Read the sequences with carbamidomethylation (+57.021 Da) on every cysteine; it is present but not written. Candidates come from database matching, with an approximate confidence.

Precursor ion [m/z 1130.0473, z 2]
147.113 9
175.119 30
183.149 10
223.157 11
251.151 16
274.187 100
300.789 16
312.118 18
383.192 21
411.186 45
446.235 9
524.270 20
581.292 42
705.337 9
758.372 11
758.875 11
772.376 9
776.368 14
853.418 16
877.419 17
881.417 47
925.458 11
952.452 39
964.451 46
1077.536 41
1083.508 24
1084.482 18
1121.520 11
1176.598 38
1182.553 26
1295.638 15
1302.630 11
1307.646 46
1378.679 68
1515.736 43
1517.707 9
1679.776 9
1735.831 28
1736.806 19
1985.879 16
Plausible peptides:
- [Gln->pyro-Glu]-QAEVLGYHAMVLSTAMQGDVR (99%)
PTMs: cyclisation to pyroglutamate on the N-terminus | Theoretical neutral mass: 2258.0824 Da | Bond coverage: 16 of 20 | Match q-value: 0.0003 | Protein match: Glycerate kinase (Glyctk, Q0VGK3) | Protein positions: 322-342 | Residues whose order the peaks leave open: Q1-E3, M16-Q17, G18-D19
Fragment ions: y2 (274.19), y13 (1378.68), b8 (881.42), y12 (1307.65), y9 (964.45), b4 (411.19), y14 (1515.74), b6 (581.29), y10 (1077.54), b9 (952.45), y11 (1176.60), y1 (175.12), y16 (1735.83), b11 (1182.55), b10 (1083.51), a4 (383.19), b5 (524.27), b3 (312.12), y8 (877.42), a8 (853.42), b12 (1295.64), y7 (776.37), y14^2+ 13C (758.88), y14^2+ (758.37), precursor-NH3^2+ (1121.52), y4 (446.24), y6 (705.34)

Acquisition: Biological source: Rattus norvegicus. Experimental condition: strain: Sprague-Dawley; material: liver; treatment: none (standard diet alone); dose: 0 mg/kg body weight; medium: standard diet; time: 12 weeks. Protease for the digest: trypsin. The spectra come from Q Exactive, and fragmentation was by HCD.